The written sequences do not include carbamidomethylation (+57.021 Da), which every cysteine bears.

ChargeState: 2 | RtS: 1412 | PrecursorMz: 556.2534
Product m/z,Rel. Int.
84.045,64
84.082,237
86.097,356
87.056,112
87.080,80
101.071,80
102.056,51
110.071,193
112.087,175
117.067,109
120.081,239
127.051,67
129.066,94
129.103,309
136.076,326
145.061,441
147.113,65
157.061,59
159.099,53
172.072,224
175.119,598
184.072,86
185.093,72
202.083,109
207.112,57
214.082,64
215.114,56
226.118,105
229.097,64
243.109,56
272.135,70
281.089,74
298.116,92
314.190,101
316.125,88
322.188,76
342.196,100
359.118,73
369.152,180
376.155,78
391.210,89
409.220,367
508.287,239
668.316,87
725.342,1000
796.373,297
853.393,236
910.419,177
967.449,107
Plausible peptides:
  SGGGGAGCVSFR (99%)
PTMs: only the fixed ones; Calculated mass: 1110.4876 Da; Mass error: +4.1 ppm; Explained intensity: 65%; Precursor neutral mass: 1110.492 Da
Interpreted peaks: {"int. GA-CO": 101.071, "R-NH3 immonium": 112.087, "a2+": 117.067, "F immonium": 120.081, "b2-H2O+": 127.051, "int. GA": 129.066, "b2+": 145.061, "int. GGG": 172.072, "y1+": 175.119, "b3-H2O+": 184.072, "b3+": 202.083, "int. GGGA": 243.109, "b5-H2O+": 298.116, "b5+": 316.125, "y2+": 322.188, "b6-H2O+": 369.152, "y3-H2O+": 391.210, "y3+": 409.220, "y4+": 508.287, "y5+": 668.316, "y6+": 725.342, "y7+": 796.373, "y8+": 853.393, "y9+": 910.419, "y10+": 967.449}

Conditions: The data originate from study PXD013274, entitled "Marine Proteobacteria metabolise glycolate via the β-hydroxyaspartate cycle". The sample originates from Paracoccus denitrificans PD1222. Experimental condition: strain: PD1222; material: cells; time: mid-exponential phase; extract: SDS lysate, tryptic peptides (SP3). Digestion of the proteins employed trypsin. Tandem mass spectra were obtained on Q Exactive.